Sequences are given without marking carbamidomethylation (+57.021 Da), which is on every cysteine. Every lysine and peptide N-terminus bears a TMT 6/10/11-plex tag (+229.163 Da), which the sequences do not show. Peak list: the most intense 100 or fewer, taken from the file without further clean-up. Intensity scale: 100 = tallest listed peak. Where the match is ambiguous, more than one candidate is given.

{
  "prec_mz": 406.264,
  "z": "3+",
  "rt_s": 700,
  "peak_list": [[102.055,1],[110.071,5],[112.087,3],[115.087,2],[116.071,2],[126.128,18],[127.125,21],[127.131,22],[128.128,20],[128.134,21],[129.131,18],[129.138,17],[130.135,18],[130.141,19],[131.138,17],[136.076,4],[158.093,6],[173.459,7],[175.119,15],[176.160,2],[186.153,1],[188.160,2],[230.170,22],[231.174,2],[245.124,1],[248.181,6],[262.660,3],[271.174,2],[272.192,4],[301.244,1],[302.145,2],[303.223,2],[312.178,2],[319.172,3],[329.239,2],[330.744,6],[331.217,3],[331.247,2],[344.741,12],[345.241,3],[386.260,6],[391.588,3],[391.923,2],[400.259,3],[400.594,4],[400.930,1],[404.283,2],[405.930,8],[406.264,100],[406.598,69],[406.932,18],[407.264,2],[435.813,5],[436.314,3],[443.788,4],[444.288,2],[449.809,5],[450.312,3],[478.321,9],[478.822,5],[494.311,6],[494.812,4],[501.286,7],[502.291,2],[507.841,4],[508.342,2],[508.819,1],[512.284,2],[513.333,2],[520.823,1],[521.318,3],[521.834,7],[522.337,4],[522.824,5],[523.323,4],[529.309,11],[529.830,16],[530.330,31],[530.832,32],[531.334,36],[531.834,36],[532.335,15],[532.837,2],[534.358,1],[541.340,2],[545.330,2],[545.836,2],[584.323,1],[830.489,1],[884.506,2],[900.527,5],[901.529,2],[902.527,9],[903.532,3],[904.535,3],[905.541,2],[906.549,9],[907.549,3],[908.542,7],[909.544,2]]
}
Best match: TKPLGSR [very strong, 99%]
Modified residues: only the fixed ones | Molecular formula: C48[13C]8H99N13[15N]2O14 | Calculated monoisotopic mass: 1215.7705 Da | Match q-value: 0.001 | From protein: Tripeptidyl-peptidase 2 (TPP2, P29144) | Taxon: Homo sapiens
Assigned peaks:
* 112.09 = immonium R-NH3
* 126.13 = tag reporter
* 127.13 = tag reporter
* 127.13 = tag reporter
* 128.13 = tag reporter
* 128.13 = tag reporter
* 129.13 = tag reporter
* 129.14 = tag reporter
* 130.14 = tag reporter
* 130.14 = tag reporter
* 131.14 = tag reporter
* 158.09 = y(1)-NH3
* 175.12 = y(1)
* 230.17 = cleaved tag
* 231.17 = cleaved tag isotope
* 245.12 = y(2)-NH3
* 302.15 = y(3)-NH3
* 303.22 = a(1)
* 319.17 = y(3)
* 331.22 = b(1)
* 344.74 = b(2)^2+
* 345.24 = b(2)^2+ isotope
* 400.26 = p-H2O^3+
* 400.59 = p-H2O^3+ isotope
* 400.93 = p-H2O^3+ 2nd isotope
* 406.26 = p^3+
* 406.60 = p^3+ isotope
* 406.93 = p^3+ 2nd isotope
* 407.26 = p^3+ 3rd isotope
* 443.79 = y(6)^2+
* 444.29 = y(6)^2+ isotope
* 449.81 = b(4)^2+
* 450.31 = b(4)^2+ isotope
* 478.32 = b(5)^2+
* 478.82 = b(5)^2+ isotope
* 512.28 = y(5)-NH3
* 521.83 = b(6)^2+
* 522.34 = b(6)^2+ isotope
* 529.31 = y(5)

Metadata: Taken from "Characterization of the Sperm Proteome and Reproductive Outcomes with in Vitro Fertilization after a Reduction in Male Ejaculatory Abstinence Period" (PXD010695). Origin (species): Homo sapiens. Sample conditions: material: sperm from semen; clinical group: normal. The digestion used trypsin. Instrument and fragmentation method: Orbitrap Fusion, HCD.